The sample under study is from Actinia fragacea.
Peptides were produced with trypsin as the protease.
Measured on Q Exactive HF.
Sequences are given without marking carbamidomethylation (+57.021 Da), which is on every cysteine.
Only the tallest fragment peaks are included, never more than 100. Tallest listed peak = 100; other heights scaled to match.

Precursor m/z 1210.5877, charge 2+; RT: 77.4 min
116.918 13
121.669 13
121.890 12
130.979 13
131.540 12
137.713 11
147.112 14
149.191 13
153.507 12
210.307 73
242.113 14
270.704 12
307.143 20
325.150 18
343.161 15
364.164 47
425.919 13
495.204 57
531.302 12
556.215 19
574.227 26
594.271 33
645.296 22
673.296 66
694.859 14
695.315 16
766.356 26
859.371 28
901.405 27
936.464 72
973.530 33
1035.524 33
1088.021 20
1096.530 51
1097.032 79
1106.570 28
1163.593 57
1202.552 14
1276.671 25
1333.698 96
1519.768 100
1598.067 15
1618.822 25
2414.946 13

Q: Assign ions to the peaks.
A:
- 147.112: y1
- 307.143: y2
- 364.164: y3
- 495.204: y4
- 594.271: y5
- 695.315: y6
- 766.356: y7
- 936.464: y9
- 1035.524: y10
- 1106.570: y11
- 1163.593: y12
- 1276.671: y13
- 1333.698: y14
- 1519.768: y15
- 1618.822: y16
- 1096.530: y22^2
- 901.405: b9
- 1088.021: y22-17^2
- 242.113: int. PGS
- 343.161: int. PGST
- 574.227: int. PGSTCA
- 1097.032: y22^2+i

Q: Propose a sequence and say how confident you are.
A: VEPGSTCAVWGLGAVGLATVMGCK (99%)

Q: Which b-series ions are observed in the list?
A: b9.

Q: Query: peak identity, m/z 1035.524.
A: m/z: 1035.524 | Ion: y10 | Description: the last 10 residues (VGLATVMGCK), charge 1+

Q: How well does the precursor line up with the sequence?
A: Calc. m/z 1210.5922, error -3.7 ppm.